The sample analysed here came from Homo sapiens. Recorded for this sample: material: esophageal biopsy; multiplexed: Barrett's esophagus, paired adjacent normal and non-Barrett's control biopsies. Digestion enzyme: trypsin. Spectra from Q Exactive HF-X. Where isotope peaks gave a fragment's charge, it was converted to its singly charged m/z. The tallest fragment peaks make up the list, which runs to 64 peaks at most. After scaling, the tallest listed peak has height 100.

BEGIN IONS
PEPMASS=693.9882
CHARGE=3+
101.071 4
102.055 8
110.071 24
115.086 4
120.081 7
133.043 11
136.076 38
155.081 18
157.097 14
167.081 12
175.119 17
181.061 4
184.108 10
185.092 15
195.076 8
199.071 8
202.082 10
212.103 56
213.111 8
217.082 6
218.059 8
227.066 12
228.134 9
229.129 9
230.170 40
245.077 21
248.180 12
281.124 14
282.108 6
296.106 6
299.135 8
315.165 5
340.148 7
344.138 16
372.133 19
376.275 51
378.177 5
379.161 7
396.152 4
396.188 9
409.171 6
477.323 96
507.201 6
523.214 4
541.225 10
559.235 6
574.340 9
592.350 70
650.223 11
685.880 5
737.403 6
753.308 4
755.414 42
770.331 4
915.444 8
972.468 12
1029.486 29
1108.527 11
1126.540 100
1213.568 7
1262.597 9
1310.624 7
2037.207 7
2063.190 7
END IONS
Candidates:
* EDLNSPNPSPGGC[+57.0215]YDTK[+229.1629] 99%
Mods: carbamidomethylation on C13 and a TMT 6/10/11-plex tag on K17
Elemental formula: C84[13C]4H135N22[15N]O33S
Cleavages seen: 12 of 16
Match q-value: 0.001
Stretches of unproven order: E1-D2, L3-S5, P6-N7
Peak identities:
376.275  y1 +K[+229.1629]
477.323  y2 +T
592.350  y3 +D
755.414  y4 +Y
915.444  y5 +C[+57.0215]
972.468  y6 +G
1029.486  y7 +G
1126.540  y8 +P
1213.568  y9 +S
1310.624  y10 +P
245.077  b2 +ED
559.235  b5 +LNS
770.331  b7 +PN
574.340  y3-H2O
737.403  y4-H2O
1108.527  y8-H2O
227.066  b2-H2O
340.148  b3-H2O
541.225  b5-H2O
753.308  b7-NH3
102.055  a1
217.082  a2
155.081  int PG
157.097  int SP-CO
167.081  int SP-H2O
184.108  int PN-CO
185.092  int SP
202.082  int NS
212.103  int PN
218.059  int GC[+57.0215]
228.134  int LN
281.124  int NSP-H2O
299.135  int NSP
315.165  int LNS
372.133  int PGGC[+57.0215]
396.188  int SPNP
650.223  int PGGC[+57.0215]YD
133.043  imm C(cam)
136.076  imm Y
230.170  whole tag